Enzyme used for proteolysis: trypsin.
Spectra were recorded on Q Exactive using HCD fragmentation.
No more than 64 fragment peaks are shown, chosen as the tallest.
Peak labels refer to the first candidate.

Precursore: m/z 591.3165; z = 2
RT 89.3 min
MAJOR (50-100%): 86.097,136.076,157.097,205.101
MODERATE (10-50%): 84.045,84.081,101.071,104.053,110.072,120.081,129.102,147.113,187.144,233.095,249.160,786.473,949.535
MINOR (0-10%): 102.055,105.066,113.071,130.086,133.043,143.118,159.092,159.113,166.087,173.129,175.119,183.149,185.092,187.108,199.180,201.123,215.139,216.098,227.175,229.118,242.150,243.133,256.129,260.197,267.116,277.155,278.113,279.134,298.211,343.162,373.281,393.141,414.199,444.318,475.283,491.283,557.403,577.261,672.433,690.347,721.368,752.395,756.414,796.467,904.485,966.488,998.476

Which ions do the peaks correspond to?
{"imm(K-NH3)": 84.081, "imm(L/I)": 86.097, "imm(M)": 104.053, "y1-H2O": 129.102, "y1-NH3": 130.086, "imm(Y)": 136.076, "y1": 147.113, "int(LL-CO)": 199.180, "int(DI-CO)": 201.123, "a2": 205.101, "int(LL)": 227.175, "int(DI)": 229.118, "b2": 233.095, "y2": 260.197, "int(YN)": 278.113, "int(IAL)": 298.211, "int(NDI)": 343.162, "y3": 373.281, "int(YND)": 393.141, "int(NDIA)": 414.199, "y4": 444.318, "y5": 557.403, "y6": 672.433, "y7": 786.473, "y8": 949.535}

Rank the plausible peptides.
* TMYNDIALLK - 99%